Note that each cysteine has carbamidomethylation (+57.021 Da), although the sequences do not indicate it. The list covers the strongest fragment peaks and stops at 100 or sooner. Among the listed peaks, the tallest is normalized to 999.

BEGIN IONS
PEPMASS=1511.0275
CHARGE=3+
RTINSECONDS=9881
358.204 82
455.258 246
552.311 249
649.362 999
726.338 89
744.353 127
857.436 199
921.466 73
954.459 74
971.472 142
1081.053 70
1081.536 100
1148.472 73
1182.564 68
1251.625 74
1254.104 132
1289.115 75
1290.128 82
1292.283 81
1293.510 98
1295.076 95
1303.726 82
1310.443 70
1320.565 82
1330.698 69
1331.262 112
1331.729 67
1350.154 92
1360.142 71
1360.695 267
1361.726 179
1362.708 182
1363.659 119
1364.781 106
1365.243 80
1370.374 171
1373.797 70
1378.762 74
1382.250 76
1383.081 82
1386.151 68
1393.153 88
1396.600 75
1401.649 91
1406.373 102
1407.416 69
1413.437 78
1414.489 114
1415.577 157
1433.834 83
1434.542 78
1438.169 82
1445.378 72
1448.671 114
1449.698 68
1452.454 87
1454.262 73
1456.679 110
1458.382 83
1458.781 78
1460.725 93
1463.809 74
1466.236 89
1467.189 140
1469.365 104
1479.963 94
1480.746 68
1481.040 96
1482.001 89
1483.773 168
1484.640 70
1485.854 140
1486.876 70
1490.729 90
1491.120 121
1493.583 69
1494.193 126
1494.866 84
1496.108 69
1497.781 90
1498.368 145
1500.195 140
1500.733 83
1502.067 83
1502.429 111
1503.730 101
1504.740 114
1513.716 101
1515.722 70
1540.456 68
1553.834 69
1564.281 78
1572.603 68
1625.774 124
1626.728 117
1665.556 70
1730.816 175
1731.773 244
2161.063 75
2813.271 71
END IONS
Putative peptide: unidentified
Precursor neutral mass: 4530.061 Da

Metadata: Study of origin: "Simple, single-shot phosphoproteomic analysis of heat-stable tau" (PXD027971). The study's record names Macaca mulatta and Rattus norvegicus. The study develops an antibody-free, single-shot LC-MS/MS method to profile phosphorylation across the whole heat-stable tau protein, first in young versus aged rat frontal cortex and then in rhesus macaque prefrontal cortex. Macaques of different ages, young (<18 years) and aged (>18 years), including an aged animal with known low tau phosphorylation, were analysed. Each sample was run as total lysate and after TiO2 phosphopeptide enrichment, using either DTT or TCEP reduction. Recorded for this sample: material: dorsolateral prefrontal cortex; time: 15.5 years of age; age group: young; extract: heat-stable fraction, TiO2 phosphopeptide enrichment. Enzyme used for proteolysis: trypsin. MS instrument: Q Exactive.